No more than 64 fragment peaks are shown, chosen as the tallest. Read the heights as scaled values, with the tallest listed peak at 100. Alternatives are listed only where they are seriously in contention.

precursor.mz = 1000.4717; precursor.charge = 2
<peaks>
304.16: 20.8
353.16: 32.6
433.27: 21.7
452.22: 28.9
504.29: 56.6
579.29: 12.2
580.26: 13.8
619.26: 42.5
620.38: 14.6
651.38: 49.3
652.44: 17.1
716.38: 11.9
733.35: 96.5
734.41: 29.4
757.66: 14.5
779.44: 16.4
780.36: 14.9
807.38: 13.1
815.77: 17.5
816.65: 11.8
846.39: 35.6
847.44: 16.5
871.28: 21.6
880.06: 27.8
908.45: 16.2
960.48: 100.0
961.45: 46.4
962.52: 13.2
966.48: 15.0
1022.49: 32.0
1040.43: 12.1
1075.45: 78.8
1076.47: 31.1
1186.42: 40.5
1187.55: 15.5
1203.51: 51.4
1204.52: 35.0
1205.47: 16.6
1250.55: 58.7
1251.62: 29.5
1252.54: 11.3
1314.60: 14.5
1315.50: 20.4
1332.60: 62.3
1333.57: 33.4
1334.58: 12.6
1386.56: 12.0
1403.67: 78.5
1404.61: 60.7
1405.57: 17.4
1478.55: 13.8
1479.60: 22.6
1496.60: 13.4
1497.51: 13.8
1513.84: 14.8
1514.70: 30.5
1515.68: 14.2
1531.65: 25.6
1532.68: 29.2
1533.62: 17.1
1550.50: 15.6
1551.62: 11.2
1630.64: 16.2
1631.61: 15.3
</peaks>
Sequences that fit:
- QLQVQAEQDNLNDAEER (prob. 99%)
Modified residues: none; Molecular formula: C80H130N26O34; Matched intensity: 75%; Bond coverage: 14 of 16; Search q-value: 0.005; Source protein: Myosin-6 (Myh6, Q02566); Organism: Mus musculus; Precursor neutral mass: 1998.929 Da; Residues whose order the peaks leave open: Q1-L2, E16-R17
What each peak is:
<peaks>
304.16: 20.8 (y2)
353.16: 32.6 (b3-NH3)
433.27: 21.7 (y3)
452.22: 28.9 (b4-NH3)
504.29: 56.6 (y4)
579.29: 12.2 (b5-H2O)
580.26: 13.8 (b5-NH3)
619.26: 42.5 (y5)
620.38: 14.6 (y5 M+1)
651.38: 49.3 (b6-NH3)
652.44: 17.1 (b6-NH3 M+1)
716.38: 11.9 (y6-NH3)
733.35: 96.5 (y6)
734.41: 29.4 (y6 M+1)
757.66: 14.5 (?)
779.44: 16.4 (b7-H2O)
780.36: 14.9 (?)
807.38: 13.1 (?)
815.77: 17.5 (?)
816.65: 11.8 (?)
846.39: 35.6 (y7)
847.44: 16.5 (y7 M+1)
871.28: 21.6 (?)
880.06: 27.8 (y15 2+)
908.45: 16.2 (b8-NH3)
960.48: 100.0 (y8)
961.45: 46.4 (y8 M+1)
962.52: 13.2 (?)
966.48: 15.0 (?)
1022.49: 32.0 (b9-H2O)
1040.43: 12.1 (b9)
1075.45: 78.8 (y9)
1076.47: 31.1 (y9 M+1)
1186.42: 40.5 (?)
1187.55: 15.5 (?)
1203.51: 51.4 (y10)
1204.52: 35.0 (y10 M+1)
1205.47: 16.6 (?)
1250.55: 58.7 (?)
1251.62: 29.5 (?)
1252.54: 11.3 (?)
1314.60: 14.5 (y11-H2O)
1315.50: 20.4 (?)
1332.60: 62.3 (y11)
1333.57: 33.4 (y11 M+1)
1334.58: 12.6 (?)
1386.56: 12.0 (?)
1403.67: 78.5 (y12)
1404.61: 60.7 (y12 M+1)
1405.57: 17.4 (?)
1478.55: 13.8 (?)
1479.60: 22.6 (?)
1496.60: 13.4 (b13)
1497.51: 13.8 (b13 M+1)
1513.84: 14.8 (?)
1514.70: 30.5 (y13-NH3)
1515.68: 14.2 (y13-NH3 M+1)
1531.65: 25.6 (y13)
1532.68: 29.2 (y13 M+1)
1533.62: 17.1 (?)
1550.50: 15.6 (?)
1551.62: 11.2 (?)
1630.64: 16.2 (y14)
1631.61: 15.3 (y14 M+1)
</peaks>

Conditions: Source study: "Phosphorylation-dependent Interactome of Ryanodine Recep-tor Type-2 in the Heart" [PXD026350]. The sample under study is from Mus musculus. Conditions of this sample: material: heart ventricle lysate; treatment: no antibody (beads only). The digesting enzyme was trypsin. Instrument: LTQ Orbitrap Discovery, CID. Fragment m/z values are accurate only to about 0.5.